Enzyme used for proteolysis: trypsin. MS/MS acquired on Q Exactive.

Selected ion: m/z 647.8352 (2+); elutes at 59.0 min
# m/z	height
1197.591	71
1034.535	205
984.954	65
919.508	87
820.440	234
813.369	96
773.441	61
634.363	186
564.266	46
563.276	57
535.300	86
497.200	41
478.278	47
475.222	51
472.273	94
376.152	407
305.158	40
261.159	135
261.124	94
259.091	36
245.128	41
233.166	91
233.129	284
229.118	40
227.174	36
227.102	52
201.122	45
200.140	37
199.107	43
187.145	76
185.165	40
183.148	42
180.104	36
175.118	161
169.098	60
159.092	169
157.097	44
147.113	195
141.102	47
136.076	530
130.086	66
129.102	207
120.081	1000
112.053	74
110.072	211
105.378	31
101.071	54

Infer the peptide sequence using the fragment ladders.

The precursor's neutral mass is 1293.656 Da, given m/z 647.8352 and charge 2+.

y ladder as read from the C-terminus, with water plus a proton (19.018) as the base:
y1 175.118: +156.100 = R
y(n) 478.278: +303.160 = a gap that fits F + R (order open)
y(n) 535.300: +57.022 = G
y(n) 634.363: +99.063 = V
y(n) 820.440: +186.077 = W
y(n) 919.508: +99.068 = V
y(n) 1034.535: +115.027 = D
y(n) 1197.591: +163.056 = Y
Gap between the last y ion and the whole peptide (MH+): 97.07 = P

b-ion series, N-terminus onward, starting at 1.007 (a proton):
b2 261.124: +260.117 = a gap that fits L/I + M(+15.99), or P + Y (order open)
b3 376.152: +115.028 = D
b4 475.222: +99.070 = V

Result: PYDVWVG(303.160 Da)R, incomplete where a mass is shown.

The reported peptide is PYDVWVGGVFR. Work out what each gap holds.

GVF accounts for the 303.160 gap (calc. 303.158).
Whole peptide: calculated 1293.651 Da, measured 1293.656.

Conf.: high, 99%
Labelled peaks: imm. F = 120.081 | VG-28 internal = 129.102 | imm. Y = 136.076 | VG internal = 157.097 | imm. W = 159.092 | y1 = 175.118 | a2 = 233.129 | b2 = 261.124 | y2-17 = 305.158 | b3 = 376.152 | b4 = 475.222 | y4 = 478.278 | y5 = 535.300 | y6 = 634.363 | y7 = 820.440 | y8 = 919.508 | y9 = 1034.535 | y10 = 1197.591